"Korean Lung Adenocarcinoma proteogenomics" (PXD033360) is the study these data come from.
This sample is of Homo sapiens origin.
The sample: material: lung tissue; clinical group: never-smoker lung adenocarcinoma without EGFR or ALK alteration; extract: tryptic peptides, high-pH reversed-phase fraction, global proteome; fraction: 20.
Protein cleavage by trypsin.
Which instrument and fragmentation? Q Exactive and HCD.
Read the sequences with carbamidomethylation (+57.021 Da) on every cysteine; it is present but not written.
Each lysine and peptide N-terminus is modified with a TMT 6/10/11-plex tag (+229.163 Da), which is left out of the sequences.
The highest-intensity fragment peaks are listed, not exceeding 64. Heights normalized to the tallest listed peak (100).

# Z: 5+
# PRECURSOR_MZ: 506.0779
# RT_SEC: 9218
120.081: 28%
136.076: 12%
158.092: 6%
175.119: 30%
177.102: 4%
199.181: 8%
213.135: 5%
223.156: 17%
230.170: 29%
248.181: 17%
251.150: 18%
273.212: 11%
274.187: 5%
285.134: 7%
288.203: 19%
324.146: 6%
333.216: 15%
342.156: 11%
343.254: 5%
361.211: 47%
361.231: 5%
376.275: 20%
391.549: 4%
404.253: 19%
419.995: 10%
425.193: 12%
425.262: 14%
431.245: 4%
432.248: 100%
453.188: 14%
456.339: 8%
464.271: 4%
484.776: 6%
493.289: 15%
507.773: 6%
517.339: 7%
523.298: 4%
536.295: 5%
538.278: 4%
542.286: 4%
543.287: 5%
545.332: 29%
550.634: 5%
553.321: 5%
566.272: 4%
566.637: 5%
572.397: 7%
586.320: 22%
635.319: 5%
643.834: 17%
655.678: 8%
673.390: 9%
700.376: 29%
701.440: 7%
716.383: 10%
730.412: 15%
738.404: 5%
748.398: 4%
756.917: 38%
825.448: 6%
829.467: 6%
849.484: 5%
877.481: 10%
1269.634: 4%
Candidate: MAIQGFHLIDADRIYQHLR
Posterior probability: 0.99
Also possible: none
Molecular formula: C111[13C]4H181N32[15N]O29S
Calculated monoisotopic mass: 2525.3528 Da
Measured neutral mass: 2525.353 Da
Assigned peaks: 120.081 -> imm. F, 136.076 -> imm. Y, 158.092 -> y1-NH3+, 175.119 -> y1+, 213.135 -> y3++, 223.156 -> int HL-CO, 230.170 -> whole tag, 251.150 -> int HL, 285.134 -> int FH, 288.203 -> y2+, 333.216 -> a1+, 342.156 -> int GFH, 361.211 -> b1+, 404.253 -> a2+, 425.262 -> y3+, 432.248 -> b2+, 484.776 -> y7-NH3++, 493.289 -> y7++, 507.773 -> b7++, 517.339 -> a3+, 536.295 -> y4-NH3+, 542.286 -> y8-NH3++, 545.332 -> b3+, 550.634 -> y13+++, 553.321 -> y4+, 566.637 -> b13+++, 586.320 -> y9++, 635.319 -> y10-NH3++, 643.834 -> y10++, 673.390 -> b4+, 700.376 -> y11++, 716.383 -> y5+, 730.412 -> b5+, 748.398 -> y12-NH3++, 756.917 -> y12++, 825.448 -> y13++, 829.467 -> y6+, 849.484 -> a6+, 877.481 -> b6+, 1269.634 -> y10-NH3+